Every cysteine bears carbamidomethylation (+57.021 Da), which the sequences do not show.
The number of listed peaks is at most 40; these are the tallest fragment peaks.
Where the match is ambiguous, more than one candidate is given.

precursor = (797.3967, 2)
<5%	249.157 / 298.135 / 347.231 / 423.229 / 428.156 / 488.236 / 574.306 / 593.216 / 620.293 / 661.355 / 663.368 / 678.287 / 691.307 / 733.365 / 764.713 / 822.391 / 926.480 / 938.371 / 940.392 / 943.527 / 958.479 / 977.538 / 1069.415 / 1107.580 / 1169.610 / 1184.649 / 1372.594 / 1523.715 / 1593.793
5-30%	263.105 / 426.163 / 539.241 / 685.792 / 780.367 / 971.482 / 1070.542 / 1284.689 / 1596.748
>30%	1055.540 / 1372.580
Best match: FDYIPPVNADDLSK
Chance of being right: 90%
Mods: none; Molecular formula: C73H108N16O24; Calculated mass: 1592.7722 Da; Bond coverage: 6 of 13; Protein's organism: Homo sapiens; Observed mass: 1592.779 Da
Marked peaks:
mz,ion
263.105,b2
347.231,y3
426.163,b3
539.241,b4
733.365,b6
958.479,y9
1055.540,y10
1593.793,parent

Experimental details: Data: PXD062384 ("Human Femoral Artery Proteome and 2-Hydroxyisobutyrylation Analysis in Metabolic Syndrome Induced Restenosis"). Derived from Homo sapiens. The protein sample was treated with trypsin for digestion. Analysis was carried out on timsTOF Pro. These are deconvoluted peaks, so an ion of higher charge, the precursor included, can appear at its 1+ m/z.